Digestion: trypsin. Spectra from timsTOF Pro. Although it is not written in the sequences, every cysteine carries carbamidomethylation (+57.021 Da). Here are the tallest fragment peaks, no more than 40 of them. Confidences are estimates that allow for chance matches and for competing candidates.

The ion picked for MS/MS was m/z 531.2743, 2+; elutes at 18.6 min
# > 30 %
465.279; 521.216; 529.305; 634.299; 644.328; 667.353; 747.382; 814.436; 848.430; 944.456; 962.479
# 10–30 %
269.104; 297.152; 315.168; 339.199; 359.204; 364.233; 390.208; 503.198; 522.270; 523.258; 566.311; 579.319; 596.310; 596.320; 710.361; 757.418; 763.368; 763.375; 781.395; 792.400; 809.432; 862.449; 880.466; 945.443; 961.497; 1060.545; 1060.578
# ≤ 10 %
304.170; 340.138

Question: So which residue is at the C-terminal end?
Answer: Tyrosine, symbol Y.

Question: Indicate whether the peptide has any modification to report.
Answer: No modifications to list.

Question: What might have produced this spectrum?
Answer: VNTLLHMAY [99%]

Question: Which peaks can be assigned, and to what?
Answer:
y7+: 848.430
y5+: 634.299
y4+: 521.216
y8-H2O+: 944.456
y8+: 962.479
y6+: 747.382
int TLLH: 465.279
b7-NH3+: 792.400
b7+: 809.432
b3-H2O+: 297.152
int HM: 269.104
y8-NH3+: 945.443
parent-H2O++: 522.270
int LLH: 364.233
b8-H2O+: 862.449
b3+: 315.168
b8+: 880.466

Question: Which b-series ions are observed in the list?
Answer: b3, b7 and b8.